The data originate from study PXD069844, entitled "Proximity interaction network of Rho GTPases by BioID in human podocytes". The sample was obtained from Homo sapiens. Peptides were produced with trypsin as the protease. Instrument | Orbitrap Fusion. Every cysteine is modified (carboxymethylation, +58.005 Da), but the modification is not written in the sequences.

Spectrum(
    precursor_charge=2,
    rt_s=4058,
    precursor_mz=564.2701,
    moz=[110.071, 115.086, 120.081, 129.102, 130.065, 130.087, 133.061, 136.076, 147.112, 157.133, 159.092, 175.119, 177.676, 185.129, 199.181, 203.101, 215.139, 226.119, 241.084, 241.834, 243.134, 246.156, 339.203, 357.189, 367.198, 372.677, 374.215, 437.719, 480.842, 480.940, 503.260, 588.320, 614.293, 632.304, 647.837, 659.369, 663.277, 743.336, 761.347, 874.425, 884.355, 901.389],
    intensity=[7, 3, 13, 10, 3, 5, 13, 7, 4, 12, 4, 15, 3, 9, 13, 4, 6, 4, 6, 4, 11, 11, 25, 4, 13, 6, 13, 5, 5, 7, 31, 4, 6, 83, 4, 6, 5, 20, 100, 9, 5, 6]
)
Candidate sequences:
1. [Gln->pyro-Glu]-QAALEEEQAR [0.99]
PTMs: cyclisation to pyroglutamate on the N-terminus
Theoretical neutral mass: 1126.5255 Da
Precursor mass error: +0.2 ppm
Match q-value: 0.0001
Protein match: Phosphatidylinositol-binding clathrin assembly protein (PICALM, Q13492)
Measured neutral mass: 1126.526 Da
Order taken from the database: Q1-A3
Fragment annotation:
m/z 761.347: y6
m/z 632.304: y5
m/z 503.260: y4
m/z 339.203: a4
m/z 743.336: y6-18
m/z 175.119: y1
m/z 374.215: y3
m/z 367.198: b4
m/z 157.133: int. AL-28
m/z 243.134: int. LE
m/z 246.156: y2
m/z 185.129: int. AL
m/z 874.425: y7
m/z 614.293: y5-18
m/z 215.139: int. LE-28
m/z 437.719: y7(2+)
m/z 357.189: y3-17
m/z 226.119: a3